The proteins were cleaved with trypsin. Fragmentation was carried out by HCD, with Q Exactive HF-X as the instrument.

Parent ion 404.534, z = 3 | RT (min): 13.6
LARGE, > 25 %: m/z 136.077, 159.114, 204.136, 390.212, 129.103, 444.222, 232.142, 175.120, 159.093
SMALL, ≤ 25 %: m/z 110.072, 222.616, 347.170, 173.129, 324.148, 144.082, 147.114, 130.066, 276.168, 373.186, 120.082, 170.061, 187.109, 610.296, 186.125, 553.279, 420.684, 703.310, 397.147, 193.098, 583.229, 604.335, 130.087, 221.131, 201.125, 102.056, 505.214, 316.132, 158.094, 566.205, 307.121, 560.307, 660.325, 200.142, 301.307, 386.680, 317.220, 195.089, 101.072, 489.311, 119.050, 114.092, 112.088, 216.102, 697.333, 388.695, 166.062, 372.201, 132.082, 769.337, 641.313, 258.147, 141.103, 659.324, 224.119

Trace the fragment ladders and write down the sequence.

Neutral precursor mass: 1210.580 Da, from m/z 404.534 at charge 3+.

Reading the y ions from the C-terminus, with water plus a proton (19.018) as the start:
y1 175.120: +156.102 = R
y2 276.168: +101.048 = T
y3 390.212: +114.044 = N
y4 553.279: +163.067 = Y
y5 610.296: +57.017 = G
y6 697.333: +87.037 = S
Difference between MH+ and the last y ion: 514.25 = a gap that this step does not resolve

b series, reading in from the N-terminus, initial value a proton (1.007):
b2 200.142: +199.135 = a mass that would fit A + K
b? 659.324: +459.182 = a gap that this step does not resolve

b 200.142 plus y 697.333 differs from the neutral mass plus two protons by 315.12 = a mass that would fit E + W

Putting the steps together: {199.135}{315.12}SGYNTR. This is not a full sequence.

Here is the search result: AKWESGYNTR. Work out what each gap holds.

The gap of 199.135 is AK, calculated 199.132.
The gap of 315.12 is WE, calculated 315.122.
Total: 1210.573 Da calculated, 1210.580 Da from the precursor.

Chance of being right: 99%
Explained peaks: E immonium at 102.056, R-NH3 immonium at 112.088, Y immonium at 136.077, y1-NH3+ at 158.094, W immonium at 159.093, y1+ at 175.120, b2+ at 200.142, y2+ at 276.168, y3-H2O+ at 372.201, y3-NH3+ at 373.186, y3+ at 390.212, y4+ at 553.279, y5+ at 610.296, b6-H2O+ at 641.313, b6+ at 659.324, y6+ at 697.333